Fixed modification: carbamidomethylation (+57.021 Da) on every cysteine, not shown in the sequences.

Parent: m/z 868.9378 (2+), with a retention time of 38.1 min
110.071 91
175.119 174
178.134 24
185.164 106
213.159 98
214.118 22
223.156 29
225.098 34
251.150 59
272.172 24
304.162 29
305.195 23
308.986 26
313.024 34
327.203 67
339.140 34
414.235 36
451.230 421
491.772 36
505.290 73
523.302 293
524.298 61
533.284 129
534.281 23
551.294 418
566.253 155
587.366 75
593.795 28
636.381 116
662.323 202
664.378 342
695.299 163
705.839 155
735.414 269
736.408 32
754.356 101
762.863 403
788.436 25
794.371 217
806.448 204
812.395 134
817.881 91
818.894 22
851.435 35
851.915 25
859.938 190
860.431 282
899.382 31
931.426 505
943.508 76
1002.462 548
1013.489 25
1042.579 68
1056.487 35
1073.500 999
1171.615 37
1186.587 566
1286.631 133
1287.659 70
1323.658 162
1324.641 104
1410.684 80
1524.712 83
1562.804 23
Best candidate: IVNSHLAAHVEDFER (99%)
Elemental formula: C76H117N23O24
Precursor mass error: -1.8 ppm
Cleavages seen: 14 of 14
Protein: Inositol polyphosphate 5-phosphatase OCRL (OCRL, Q01968)
Residues: 371-385
Organism: Homo sapiens
Precursor neutral mass: 1735.861 Da
Annotation: immonium H = 110.071, y(1) = 175.119, a(2) = 185.164, b(2) = 213.159, int VN = 214.118, int HL-CO = 223.156, int SH = 225.098, int HL = 251.150, y(2) = 304.162, b(3) = 327.203, int NSH = 339.140, b(4) = 414.235, y(3) = 451.230, b(5)-H2O = 533.284, b(5) = 551.294, y(4) = 566.253, y(10)(2+) = 593.795, a(6) = 636.381, y(11)(2+) = 662.323, b(6) = 664.378, y(5) = 695.299, y(12)(2+) = 705.839, b(7) = 735.414, y(13)-NH3(2+) = 754.356, y(13)(2+) = 762.863, b(8)-H2O = 788.436, y(6) = 794.371, b(8) = 806.448, y(14)(2+) = 812.395, p-H2O(2+) = 859.938, p-NH3(2+) = 860.431, y(7) = 931.426, b(9) = 943.508, y(8) = 1002.462, b(10) = 1042.579, y(9) = 1073.500, b(11) = 1171.615, y(10) = 1186.587, y(11) = 1323.658, y(12) = 1410.684, y(13) = 1524.712

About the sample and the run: Organism(s): Homo sapiens. Fragmentation | HCD.